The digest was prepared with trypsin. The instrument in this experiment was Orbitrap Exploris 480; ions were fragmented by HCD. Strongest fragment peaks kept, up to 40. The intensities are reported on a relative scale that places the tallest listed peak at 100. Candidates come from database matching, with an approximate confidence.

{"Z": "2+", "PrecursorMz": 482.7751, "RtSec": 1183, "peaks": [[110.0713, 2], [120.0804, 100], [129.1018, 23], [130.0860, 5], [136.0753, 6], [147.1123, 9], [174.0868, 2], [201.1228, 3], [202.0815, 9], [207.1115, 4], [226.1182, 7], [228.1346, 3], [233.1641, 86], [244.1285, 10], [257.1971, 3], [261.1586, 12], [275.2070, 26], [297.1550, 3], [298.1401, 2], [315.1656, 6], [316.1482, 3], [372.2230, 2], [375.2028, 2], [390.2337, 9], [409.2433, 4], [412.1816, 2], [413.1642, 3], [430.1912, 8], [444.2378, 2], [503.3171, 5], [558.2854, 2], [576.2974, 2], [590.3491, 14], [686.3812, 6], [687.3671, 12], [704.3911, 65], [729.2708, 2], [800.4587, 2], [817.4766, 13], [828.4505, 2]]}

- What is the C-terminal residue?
  Lysine [K].

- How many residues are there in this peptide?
  A total of 8 residues.

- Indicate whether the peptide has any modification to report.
  Modifications to report: none.

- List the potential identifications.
  FINSLDKK, probability 99%

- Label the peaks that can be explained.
  immonium F (120.08), a_2 (233.16), y_6 (704.39), y_2 (275.21), y_1-H2O (129.10), y_5 (590.35), y_7 (817.48), b_2 (261.16), y_6-NH3 (687.37), internal DK (244.13), internal NS (202.08), y_3 (390.23), y_1 (147.11), internal NSLD (430.19), internal INS (315.17), y_6-H2O (686.38), y_1-NH3 (130.09), y_4 (503.32), y_7²⁺ (409.24), internal INS-H2O (297.16), y_2-H2O (257.20), internal SL (201.12), internal IN (228.13), internal SLD (316.15), internal NS-CO (174.09), b_5-NH3 (558.29), b_3 (375.20), internal SLD-H2O (298.14), y_3-H2O (372.22)

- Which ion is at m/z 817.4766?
  m/z: 817.4766 | Ion: y_7 | Description: the last 7 residues (INSLDKK), charge 1+

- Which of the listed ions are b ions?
  b2 and b3.

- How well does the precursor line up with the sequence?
  Theory gives m/z 482.7767; the error is then -3.4 ppm.